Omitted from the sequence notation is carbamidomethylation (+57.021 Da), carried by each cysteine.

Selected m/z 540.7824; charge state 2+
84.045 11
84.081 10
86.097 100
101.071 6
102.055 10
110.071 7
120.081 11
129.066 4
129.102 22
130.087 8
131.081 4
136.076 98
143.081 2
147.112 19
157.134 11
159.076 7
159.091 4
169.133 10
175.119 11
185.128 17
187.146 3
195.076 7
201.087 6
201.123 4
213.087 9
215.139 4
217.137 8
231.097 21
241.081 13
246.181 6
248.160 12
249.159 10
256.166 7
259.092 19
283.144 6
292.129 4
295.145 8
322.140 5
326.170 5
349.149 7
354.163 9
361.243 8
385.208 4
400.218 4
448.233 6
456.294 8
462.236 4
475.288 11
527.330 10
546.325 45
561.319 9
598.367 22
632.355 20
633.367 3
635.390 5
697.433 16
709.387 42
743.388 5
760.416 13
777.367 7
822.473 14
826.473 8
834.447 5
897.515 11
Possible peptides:
1) EELYANLTK (confidence 99%)
Mods: none
Calculated monoisotopic mass: 1079.5499 Da
Precursor error: +0.3 ppm
Bond coverage: 7 of 8
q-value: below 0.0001
Neutral mass: 1079.550 Da
What each peak is: 84.05 imm E-H2O, 84.08 imm K-NH3, 86.10 imm L/I, 102.06 a1, 129.10 y1-H2O, 130.09 y1-NH3, 136.08 imm Y, 147.11 y1, 187.15 int LT-CO, 215.14 int LT, 231.10 a2, 241.08 b2-H2O, 248.16 y2, 259.09 b2, 349.15 int YAN, 354.16 b3-H2O, 361.24 y3, 400.22 int ANLT, 462.24 int LYAN, 475.29 y4, 546.33 y5, 709.39 y6, 822.47 y7
Probably mixed in: IAAEVAAPLAR [z=2] - 175.12 y1, 185.13 b2, 256.17 b3, 385.21 b4, 456.29 y4, 527.33 y5, 598.37 y6, 697.43 y7, 826.47 y8, 897.52 y9

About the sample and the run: Material from Nasonia vitripennis was analysed. The proteins were cleaved with trypsin. Mass spectrometer: Q Exactive HF.